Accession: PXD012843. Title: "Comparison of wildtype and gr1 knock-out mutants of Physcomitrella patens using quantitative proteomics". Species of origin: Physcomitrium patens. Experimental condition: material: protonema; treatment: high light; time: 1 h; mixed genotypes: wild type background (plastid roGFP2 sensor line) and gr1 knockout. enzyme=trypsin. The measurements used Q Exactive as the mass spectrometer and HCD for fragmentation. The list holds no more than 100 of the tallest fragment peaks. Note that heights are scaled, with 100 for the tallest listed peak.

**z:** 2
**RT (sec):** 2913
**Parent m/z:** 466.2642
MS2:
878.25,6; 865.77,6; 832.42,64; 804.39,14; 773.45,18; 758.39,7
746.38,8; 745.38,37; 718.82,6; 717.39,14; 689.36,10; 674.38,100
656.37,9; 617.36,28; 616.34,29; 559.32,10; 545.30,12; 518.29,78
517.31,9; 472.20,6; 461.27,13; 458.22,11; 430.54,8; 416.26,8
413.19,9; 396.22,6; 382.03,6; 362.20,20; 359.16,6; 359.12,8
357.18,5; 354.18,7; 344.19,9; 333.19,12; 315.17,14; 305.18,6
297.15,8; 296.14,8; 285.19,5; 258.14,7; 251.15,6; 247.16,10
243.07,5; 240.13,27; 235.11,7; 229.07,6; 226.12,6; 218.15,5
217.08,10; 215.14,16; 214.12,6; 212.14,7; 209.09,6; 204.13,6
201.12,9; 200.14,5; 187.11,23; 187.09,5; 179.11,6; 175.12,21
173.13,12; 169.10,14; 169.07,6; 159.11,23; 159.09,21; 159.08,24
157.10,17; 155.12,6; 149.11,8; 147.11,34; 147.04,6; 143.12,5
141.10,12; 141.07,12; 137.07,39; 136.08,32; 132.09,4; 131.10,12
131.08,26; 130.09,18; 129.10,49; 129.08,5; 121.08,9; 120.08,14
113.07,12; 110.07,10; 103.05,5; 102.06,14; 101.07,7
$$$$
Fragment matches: 147.11 [y1] | 218.15 [y2] | 305.18 [y3] | 362.20 [y4] | 461.27 [y5] | 518.29 [y6] | 617.36 [y7] | 674.38 [y8] | 773.45 [y9] | 159.08 [b2] | 258.14 [b3] | 315.17 [b4] | 129.10 [y1-H2O] | 130.09 [y1-NH3] | 200.14 [y2-H2O] | 201.12 [y2-NH3] | 344.19 [y4-H2O] | 656.37 [y8-H2O] | 141.07 [b2-H2O] | 240.13 [b3-H2O] | 297.15 [b4-H2O] | 396.22 [b5-H2O] | 131.08 [a2] | 214.12 [internal-GVG]
Potential peptides:
1. GTVGVGVGSAK - near certain, 99%
Precursor mass error: +0.4 ppm
Bond coverage: 9 of 10
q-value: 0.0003
Measured neutral mass: 930.514 Da
Another precursor seems to contribute: VSEAELQR [z=2] - 175.12 [y1] | 187.11 [b2] | 416.26 [y3] | 545.30 [y4] | 616.34 [y5] | 745.38 [y6] | 832.42 [y7]